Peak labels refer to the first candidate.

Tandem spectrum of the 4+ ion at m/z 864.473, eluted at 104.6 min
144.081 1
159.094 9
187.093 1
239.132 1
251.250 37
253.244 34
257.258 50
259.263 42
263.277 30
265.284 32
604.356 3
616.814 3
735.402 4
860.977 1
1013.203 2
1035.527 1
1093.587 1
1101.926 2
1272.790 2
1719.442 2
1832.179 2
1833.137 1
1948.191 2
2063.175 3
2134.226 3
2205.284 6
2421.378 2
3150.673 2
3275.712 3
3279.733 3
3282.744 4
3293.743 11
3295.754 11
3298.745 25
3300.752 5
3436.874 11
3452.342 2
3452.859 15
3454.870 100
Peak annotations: 1272.790 -> y5; 1833.137 -> y7 +K(+304.21)Q; 1948.191 -> y8 +D; 2063.175 -> y9 +D; 2134.226 -> y10 +A; 2205.284 -> y11 +A; 1013.203 -> y18+++; 604.356 -> b3 +(+304.21)-LGE; 735.402 -> b4 +M; 1035.527 -> b6 +WN; 3454.870 -> precursor; 159.094 -> imm. W
Possible peptides:
* (+304.21)-LGEMWNNTAADDK(+304.21)QPYEK(+304.21)K(+304.21) | probable, 90%
PTMs: a TMTpro tag on the N-terminus, a TMTpro tag on K13, a TMTpro tag on K18 and a TMTpro tag on K19 | Theoretical neutral mass: 3453.8709 Da | Explained intensity: 29% | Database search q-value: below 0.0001 | Neutral mass: 3453.863 Da

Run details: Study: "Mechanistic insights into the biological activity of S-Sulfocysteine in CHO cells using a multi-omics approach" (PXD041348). The specimen is from Cricetulus griseus. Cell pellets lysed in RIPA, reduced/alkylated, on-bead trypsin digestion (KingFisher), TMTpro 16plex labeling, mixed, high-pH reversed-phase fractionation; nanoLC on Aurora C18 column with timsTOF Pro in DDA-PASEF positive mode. Sample details: run type: fraction series; strain: CHO-K1 GS; material: cells; extract: tryptic peptides, high pH reversed-phase fraction; fraction: fraction 4. For digestion, trypsin was used. Instrument = timsTOF Pro.